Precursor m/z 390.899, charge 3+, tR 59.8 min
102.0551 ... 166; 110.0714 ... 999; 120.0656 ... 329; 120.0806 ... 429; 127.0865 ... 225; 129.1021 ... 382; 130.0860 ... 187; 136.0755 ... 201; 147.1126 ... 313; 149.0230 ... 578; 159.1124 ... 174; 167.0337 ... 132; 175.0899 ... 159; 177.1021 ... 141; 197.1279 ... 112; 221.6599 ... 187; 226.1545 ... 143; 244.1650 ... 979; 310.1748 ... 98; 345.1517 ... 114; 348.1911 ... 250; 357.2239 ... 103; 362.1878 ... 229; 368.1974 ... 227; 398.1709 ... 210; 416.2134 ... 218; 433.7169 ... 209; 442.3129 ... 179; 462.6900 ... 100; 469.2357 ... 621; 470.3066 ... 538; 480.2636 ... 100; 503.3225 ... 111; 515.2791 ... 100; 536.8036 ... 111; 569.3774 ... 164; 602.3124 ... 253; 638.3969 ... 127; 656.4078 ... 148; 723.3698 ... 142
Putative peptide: LRSIVSVGDPK
Chance of being right: 99%
Chemical formula: C51H91N15O16 | Calculated mass: 1169.6768 Da | Matched intensity: 40% | Bonds covered: 7 of 10
Peaks accounted for: y1 147.1126 | y2 244.1650 | y4 416.2134 | y5 515.2791 | y6 602.3124 | b3 357.2239 | b4 470.3066 | b5 569.3774 | b6 656.4078 | y1-H2O 129.1021 | y1-NH3 130.0860 | y2-H2O 226.1545 | b2-NH3++ 127.0865 | b6-H2O 638.3969 | a4 442.3129

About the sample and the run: The sample was taken from Homo sapiens. Recorded for this sample: material: brain; extract: sarkosyl-insoluble fraction; method: label-free LC-MS/MS, Q Exactive Plus. Digestion was done with trypsin. Fragment ions were generated by HCD.